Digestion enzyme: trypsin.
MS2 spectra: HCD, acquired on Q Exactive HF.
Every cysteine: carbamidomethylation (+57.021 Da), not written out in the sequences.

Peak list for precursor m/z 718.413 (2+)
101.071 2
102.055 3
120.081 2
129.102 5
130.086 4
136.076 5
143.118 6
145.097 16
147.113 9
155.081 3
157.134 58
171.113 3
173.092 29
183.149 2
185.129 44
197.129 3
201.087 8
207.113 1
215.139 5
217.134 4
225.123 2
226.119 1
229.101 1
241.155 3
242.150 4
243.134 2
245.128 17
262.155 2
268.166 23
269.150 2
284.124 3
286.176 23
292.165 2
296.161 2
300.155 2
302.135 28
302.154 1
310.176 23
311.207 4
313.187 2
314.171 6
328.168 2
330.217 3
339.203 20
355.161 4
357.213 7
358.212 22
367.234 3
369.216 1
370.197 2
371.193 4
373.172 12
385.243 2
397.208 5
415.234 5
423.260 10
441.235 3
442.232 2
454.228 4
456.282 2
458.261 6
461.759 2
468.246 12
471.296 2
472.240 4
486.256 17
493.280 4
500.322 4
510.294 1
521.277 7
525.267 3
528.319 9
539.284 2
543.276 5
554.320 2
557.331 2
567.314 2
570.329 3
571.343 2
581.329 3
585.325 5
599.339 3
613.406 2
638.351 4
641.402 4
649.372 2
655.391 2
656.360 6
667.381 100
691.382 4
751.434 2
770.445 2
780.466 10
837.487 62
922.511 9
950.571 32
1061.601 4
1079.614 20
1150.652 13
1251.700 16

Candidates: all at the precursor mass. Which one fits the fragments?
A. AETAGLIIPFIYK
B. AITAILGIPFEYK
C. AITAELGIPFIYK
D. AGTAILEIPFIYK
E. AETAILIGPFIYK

The answer is AITAELGIPFIYK, option C. b and y ions matched in the spectrum: 11 for A, 8 for B, 17 for C, 7 for D and 12 for E.

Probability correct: 99%
Matched peaks: y1 147.113, y2 310.176, y3 423.260, y4 570.329, y5 667.381, y6 780.466, y7 837.487, y8 950.571, y9 1079.614, y10 1150.652, y11 1251.700, b2 185.129, b3 286.176, b4 357.213, b5 486.256, b6 599.339, b7 656.360, y1-H2O 129.102, y1-NH3 130.086, y2-H2O 292.165, y9-H2O 1061.601, y10-NH3++ 567.314, b3-H2O 268.166, b4-H2O 339.203, b5-H2O 468.246, b6-H2O 581.329, b7-H2O 638.351, b8-H2O 751.434, a2 157.134, a5 458.261, a6 571.343, internal-LG-CO 143.118, internal-TA-CO 145.097, internal-TA-H2O 155.081, internal-LG 171.113, internal-TA 173.092, internal-IT-H2O 197.129, internal-AE 201.087, internal-IT 215.139, internal-PF-CO 217.134, internal-EL-H2O 225.123, internal-EL 243.134, internal-PF 245.128, internal-TAE-H2O 284.124, internal-AEL-H2O 296.161, internal-ELG 300.155, internal-TAE 302.135, internal-AEL 314.171, internal-IPF 358.212, internal-AELG 371.193, internal-GIPF 415.234, internal-IPFI 471.296, internal-PFIY 521.277, imm E 102.055, imm F 120.081, imm Y 136.076